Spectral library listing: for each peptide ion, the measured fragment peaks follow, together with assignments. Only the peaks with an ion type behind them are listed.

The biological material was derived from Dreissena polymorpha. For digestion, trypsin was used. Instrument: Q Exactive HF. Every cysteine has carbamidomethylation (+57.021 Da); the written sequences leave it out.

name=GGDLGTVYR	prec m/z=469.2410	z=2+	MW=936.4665
       mz         I     label
-----------------------------
   72.082       141     Imm-V
   74.061        15     Imm-T
   86.097       850   Imm-L/I
   87.056        89        a2
   88.040       100     Imm-D
  115.051       249        b2
  136.076        55     Imm-Y
  158.093       181    y1-NH3
  171.113        16 internal-LG
  173.056        43 internal-GD
  175.119       254        y1
  183.113        56 internal-TV-H2O
  201.123       217 internal-TV
  229.118        21 internal-DL
  230.077       556        b3
  240.135       118 internal-GTV-H2O
  258.145        23 internal-GTV
  289.161        15 y5-H2O 2+
  321.156       179    y2-NH3
  325.151        15    b4-H2O
  338.182       126        y2
  345.701        58 y6-H2O 2+
  420.223        24    y3-NH3
  437.252       117        y3
  538.298       207        y4
  577.311       202    y5-H2O
  595.320       999        y5
  690.397        26    y6-H2O
  708.404       123        y6
$$$$
Est. probability: 0.99